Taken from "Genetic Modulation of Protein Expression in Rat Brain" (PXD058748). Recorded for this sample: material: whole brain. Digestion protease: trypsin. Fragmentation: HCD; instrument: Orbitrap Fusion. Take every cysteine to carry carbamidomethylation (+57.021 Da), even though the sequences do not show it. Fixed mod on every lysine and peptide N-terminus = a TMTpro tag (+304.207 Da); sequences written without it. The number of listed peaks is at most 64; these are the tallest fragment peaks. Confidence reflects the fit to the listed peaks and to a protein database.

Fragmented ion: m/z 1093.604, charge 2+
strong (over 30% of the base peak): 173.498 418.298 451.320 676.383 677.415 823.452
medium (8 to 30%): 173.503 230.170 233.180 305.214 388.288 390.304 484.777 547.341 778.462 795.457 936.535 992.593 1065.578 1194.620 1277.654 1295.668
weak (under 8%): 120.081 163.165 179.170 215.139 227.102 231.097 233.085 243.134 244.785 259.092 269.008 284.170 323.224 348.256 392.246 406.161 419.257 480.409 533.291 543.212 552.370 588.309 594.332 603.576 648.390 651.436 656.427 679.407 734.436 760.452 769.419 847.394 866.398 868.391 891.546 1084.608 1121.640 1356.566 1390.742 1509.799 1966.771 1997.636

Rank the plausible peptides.
IEEFLEETLTPEK
Posterior probability: 99%

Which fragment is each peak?
imm. F 120.081 | internal TL 215.139 | internal PE 227.102 | internal ET 231.097 | internal LE 243.134 | internal EE 259.092 | tag ion 305.214 | a1 390.304 | internal EEF 406.161 | b1 418.298 | y1 451.320 | b2 547.341 | a3 648.390 | b3 676.383 | y3 677.415 | y4-18 760.452 | y4 778.462 | a4 795.457 | b4 823.452 | y5 891.546 | b5 936.535 | y6 992.593 | b6 1065.578 | precursor-18^2 1084.608 | y7 1121.640 | b7 1194.620 | b8-18 1277.654 | b8 1295.668 | b9-18 1390.742 | b10 1509.799

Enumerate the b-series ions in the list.
b1, b2, b3, b4, b5, b6, b7, b8 and b10.

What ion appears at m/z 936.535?
Assignment for m/z 936.535: b5, i.e. the first 5 residues (IEEFL), charge 1+.